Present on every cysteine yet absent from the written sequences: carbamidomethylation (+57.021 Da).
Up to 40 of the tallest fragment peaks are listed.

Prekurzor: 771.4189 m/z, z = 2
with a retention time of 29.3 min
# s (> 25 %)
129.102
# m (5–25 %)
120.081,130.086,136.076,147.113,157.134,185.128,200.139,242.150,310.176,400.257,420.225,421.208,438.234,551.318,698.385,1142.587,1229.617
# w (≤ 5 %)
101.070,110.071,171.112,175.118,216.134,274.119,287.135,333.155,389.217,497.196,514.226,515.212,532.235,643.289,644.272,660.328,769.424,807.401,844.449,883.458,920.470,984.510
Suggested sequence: LAKSGTTNAFLQYK (firm)
Mods: none; Calculated monoisotopic mass: 1540.8249 Da; Intensity explained: 88%; Cleavages seen: 11 of 13; Stretches of unproven order: L1-A2, G5-T6
Peak annotations:
immonium Q	101.070
immonium F	120.081
y1-H2O	129.102
y1-NH3	130.086
immonium Y	136.076
y1	147.113
a2	157.134
b2	185.128
internal-AK	200.139
internal-KS	216.134
internal-LQ	242.150
internal-TNA	287.135
y2	310.176
internal-NAF	333.155
internal-FLQ	389.217
b4	400.257
y3-H2O	420.225
y3-NH3	421.208
y3	438.234
y4	551.318
y5	698.385
y6	769.424
b9	844.449
y7	883.458
y8	984.510
y10	1142.587
y11	1229.617

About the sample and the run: Sample conditions: run type: standard. Fragmentation: HCD. Source: synthetic peptides.